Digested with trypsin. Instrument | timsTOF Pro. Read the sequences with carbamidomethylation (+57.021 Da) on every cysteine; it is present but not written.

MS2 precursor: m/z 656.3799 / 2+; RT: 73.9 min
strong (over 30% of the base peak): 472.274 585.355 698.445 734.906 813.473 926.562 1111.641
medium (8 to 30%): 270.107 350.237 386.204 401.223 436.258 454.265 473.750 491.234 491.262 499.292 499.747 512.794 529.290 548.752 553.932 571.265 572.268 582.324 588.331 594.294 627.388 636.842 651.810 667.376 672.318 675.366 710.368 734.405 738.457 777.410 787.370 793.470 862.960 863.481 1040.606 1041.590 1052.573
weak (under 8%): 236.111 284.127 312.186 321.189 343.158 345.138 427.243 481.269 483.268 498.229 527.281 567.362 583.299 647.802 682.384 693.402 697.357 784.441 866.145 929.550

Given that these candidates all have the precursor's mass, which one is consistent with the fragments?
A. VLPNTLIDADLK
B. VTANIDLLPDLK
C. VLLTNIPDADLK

Choose B, VTANIDLLPDLK. Ion matches (b and y): 1 for A, 10 for B and 1 for C.

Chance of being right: 99%
Peak identities: 386.20 b4, 454.27 y4-H2O, 472.27 y4, 481.27 b5-H2O, 499.29 b5, 585.36 y5, 698.45 y6, 710.37 b7-NH3, 813.47 y7, 926.56 y8, 1040.61 y9, 1052.57 b10, 1111.64 y10